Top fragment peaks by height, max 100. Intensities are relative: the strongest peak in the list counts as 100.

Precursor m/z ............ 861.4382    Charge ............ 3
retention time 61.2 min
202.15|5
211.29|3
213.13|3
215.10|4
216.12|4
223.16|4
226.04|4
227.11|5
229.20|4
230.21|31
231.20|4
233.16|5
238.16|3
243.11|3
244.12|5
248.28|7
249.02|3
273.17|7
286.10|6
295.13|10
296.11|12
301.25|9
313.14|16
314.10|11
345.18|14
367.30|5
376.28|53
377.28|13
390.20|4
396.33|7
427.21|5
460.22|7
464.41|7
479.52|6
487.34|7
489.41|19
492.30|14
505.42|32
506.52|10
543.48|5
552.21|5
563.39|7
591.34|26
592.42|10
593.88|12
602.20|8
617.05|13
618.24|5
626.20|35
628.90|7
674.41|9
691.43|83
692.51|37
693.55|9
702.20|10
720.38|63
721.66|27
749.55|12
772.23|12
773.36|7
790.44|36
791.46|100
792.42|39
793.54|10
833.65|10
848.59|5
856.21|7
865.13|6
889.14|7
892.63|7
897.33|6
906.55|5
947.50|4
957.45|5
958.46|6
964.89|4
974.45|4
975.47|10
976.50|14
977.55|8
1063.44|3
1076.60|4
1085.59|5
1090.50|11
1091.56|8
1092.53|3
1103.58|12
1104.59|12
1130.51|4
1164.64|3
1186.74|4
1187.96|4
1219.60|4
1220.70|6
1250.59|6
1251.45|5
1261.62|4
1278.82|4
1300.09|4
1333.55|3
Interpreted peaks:
m/z 345.18: b(1)
m/z 376.28: y(1)
m/z 377.28: y(1) isotope
m/z 487.34: y(2)-H2O
m/z 492.30: b(2)
m/z 505.42: y(2)
m/z 506.52: y(2) isotope
m/z 563.39: a(3)
m/z 591.34: b(3)
m/z 592.42: b(3) isotope
m/z 617.05: b(9)-H2O++
m/z 626.20: b(9)++
m/z 674.41: y(3)-NH3
m/z 691.43: y(3)
m/z 692.51: y(3) isotope
m/z 720.38: b(4)
m/z 790.44: y(4)
m/z 791.46: b(5)
m/z 792.42: b(5) isotope
m/z 957.45: b(7)-H2O
m/z 975.47: b(7)
m/z 976.50: y(5)
m/z 977.55: y(5) isotope
m/z 1085.59: b(8)-H2O
m/z 1090.50: y(6)
m/z 1091.56: y(6) isotope
m/z 1103.58: b(8)
m/z 1219.60: y(7)
m/z 1250.59: b(9)
m/z 1251.45: b(9) isotope
Interpretation: (+229.16)-DFVEAPSQM(+15.99)LENWVWEK(+229.16) 99%
Calculated monoisotopic mass: 2581.2929 Da | Precursor error: -0.0 ppm | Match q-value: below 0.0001 | Precursor neutral mass: 2581.293 Da | Stretches of unproven order: P6-S7

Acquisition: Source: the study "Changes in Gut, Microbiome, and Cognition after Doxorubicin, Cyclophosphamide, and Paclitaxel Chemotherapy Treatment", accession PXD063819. The sample comes from Mus musculus. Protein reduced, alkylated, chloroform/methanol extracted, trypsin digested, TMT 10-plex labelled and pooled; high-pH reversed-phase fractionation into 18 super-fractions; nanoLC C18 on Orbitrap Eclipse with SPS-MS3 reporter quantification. The digest was prepared with trypsin. The measurements were made on Orbitrap Eclipse. MS2 resolution: low (0.5 m/z tolerance).